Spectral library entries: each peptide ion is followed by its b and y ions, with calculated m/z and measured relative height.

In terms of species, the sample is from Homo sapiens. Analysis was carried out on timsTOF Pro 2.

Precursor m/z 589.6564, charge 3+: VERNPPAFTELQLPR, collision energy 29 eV
385.256 48 y(3)
499.262 28 b(4)
506.764 42 b(9)(2+)
513.314 100 y(4)
596.315 71 b(5)
626.398 47 y(5)
755.441 35 y(6)
764.405 51 b(7)
856.489 39 y(7)
911.473 52 b(8)
1012.521 44 b(9)
1074.594 26 y(9)
1141.564 15 b(10)
1171.647 24 y(10)

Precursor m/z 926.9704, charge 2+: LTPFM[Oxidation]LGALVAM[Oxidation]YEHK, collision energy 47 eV
413.214 37 y(3)
576.278 60 y(4)
606.296 100 b(5)
719.380 58 b(6)
794.350 47 y(6)
847.438 44 b(8)
893.419 37 y(7)
1006.503 30 y(8)
1059.591 26 b(10)
1077.540 28 y(9)
1134.561 25 y(10)
1247.645 18 y(11)
1394.681 14 y(12)
1541.749 39 y(13)

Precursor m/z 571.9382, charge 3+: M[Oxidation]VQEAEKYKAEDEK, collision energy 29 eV
276.155 68 y(2)
575.249 48 b(5)
605.801 100 y(10)(2+)
704.292 20 b(6)
719.830 81 b(12)(2+)
734.352 74 y(12)(2+)
783.886 70 y(13)(2+)
1010.515 65 y(8)

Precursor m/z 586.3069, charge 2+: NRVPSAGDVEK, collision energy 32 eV
271.151 50 b(2)
276.155 100 y(2)
370.220 67 b(3)
375.224 89 y(3)
490.251 84 y(4)
554.305 51 b(5)
682.363 72 b(7)
797.390 94 b(8)
802.394 26 y(8)
896.458 71 b(9)
901.463 73 y(9)
1025.501 99 b(10)

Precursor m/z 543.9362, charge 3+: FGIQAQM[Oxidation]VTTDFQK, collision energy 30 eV
537.267 56 y(4)
592.784 72 y(10)(2+)
656.814 96 y(11)(2+)
713.356 100 y(12)(2+)
741.867 83 y(13)(2+)
1093.535 70 b(10)
1312.620 58 y(11)

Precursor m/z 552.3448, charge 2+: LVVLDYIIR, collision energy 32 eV
564.350 36 y(4)
679.377 62 y(5)
792.461 100 y(6)
891.530 37 y(7)
990.598 61 y(8)

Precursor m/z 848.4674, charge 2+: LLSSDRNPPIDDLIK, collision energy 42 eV
260.197 100 y(2)
373.281 89 y(3)
488.308 60 y(4)
603.335 82 y(5)
672.367 56 b(6)
786.410 92 b(7)
813.472 92 y(7)
883.463 55 b(8)
910.524 32 y(8)
1093.600 55 b(10)
1323.654 44 b(12)
1382.727 75 y(12)
1436.738 70 b(13)
1469.759 55 y(13)
1549.822 72 b(14)

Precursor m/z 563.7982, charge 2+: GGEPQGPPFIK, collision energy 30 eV
244.093 90 b(3)
407.265 84 y(3)
504.318 62 y(4)
526.226 51 b(6)
601.371 39 y(5)
658.392 100 y(6)
786.451 65 y(7)
867.400 67 b(9)
883.504 78 y(8)